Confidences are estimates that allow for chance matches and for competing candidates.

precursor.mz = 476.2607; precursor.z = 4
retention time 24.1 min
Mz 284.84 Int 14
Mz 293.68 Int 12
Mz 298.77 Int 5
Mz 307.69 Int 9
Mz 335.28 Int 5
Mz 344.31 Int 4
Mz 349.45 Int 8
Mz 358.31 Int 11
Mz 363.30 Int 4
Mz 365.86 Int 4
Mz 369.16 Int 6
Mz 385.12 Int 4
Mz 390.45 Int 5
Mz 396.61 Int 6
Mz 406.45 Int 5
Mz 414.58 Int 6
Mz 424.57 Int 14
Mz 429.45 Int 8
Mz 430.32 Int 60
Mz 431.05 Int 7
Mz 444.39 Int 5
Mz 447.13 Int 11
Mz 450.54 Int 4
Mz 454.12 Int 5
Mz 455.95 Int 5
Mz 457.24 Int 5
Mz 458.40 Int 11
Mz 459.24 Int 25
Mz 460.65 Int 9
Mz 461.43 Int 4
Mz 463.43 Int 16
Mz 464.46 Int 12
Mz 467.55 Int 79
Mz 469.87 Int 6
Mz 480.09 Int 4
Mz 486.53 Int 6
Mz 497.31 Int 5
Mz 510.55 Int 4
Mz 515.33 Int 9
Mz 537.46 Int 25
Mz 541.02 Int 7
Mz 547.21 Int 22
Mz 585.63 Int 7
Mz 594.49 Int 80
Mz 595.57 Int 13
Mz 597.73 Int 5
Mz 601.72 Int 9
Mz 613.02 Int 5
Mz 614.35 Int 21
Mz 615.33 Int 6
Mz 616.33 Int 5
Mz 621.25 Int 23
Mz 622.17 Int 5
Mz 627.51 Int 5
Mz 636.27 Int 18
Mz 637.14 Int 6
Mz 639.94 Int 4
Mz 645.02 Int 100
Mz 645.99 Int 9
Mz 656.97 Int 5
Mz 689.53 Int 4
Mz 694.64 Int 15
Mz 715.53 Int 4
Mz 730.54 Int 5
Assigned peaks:
  537.46 y9++
  594.49 y10++ +N
  645.02 y11++ +T
  430.32 y11+++
  694.64 y12++ +V
  515.33 b5
  614.35 b6 +V
  307.69 b6++
  715.53 b7 +T
  358.31 b7++
  615.33 b6 isotope
Best match: VKEASVTNDTLNNQIKK 0.95
Chemical formula: C80H140N24O29
Monoisotopic mass: 1901.0218 Da
Share of listed intensity explained: 41%
Cleavages seen: 4 of 16
Protein match: D-aminoacyl-tRNA deacylase (dtd, A6QHH5)
Protein's organism: Staphylococcus aureus
Precursor neutral mass: 1901.014 Da
Residues the ladder does not order: V1-S5, D9-K17

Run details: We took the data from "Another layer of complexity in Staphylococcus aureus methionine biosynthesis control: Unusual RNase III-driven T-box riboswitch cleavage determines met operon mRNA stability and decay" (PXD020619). Sample origin: Staphylococcus aureus subsp. aureus str. Newman. The sample: strain: Newman; material: cells; medium: chemically defined medium without methionine; treatment: methionine addition after methionine deprivation; dose: 10 mM methionine; time: 60 min after methionine addition; method: Orbitrap Elite, label-free. Proteins were cut into peptides with trypsin. The spectra were recorded with CID fragmentation. The fragment scans are low resolution (about ±0.5 m/z).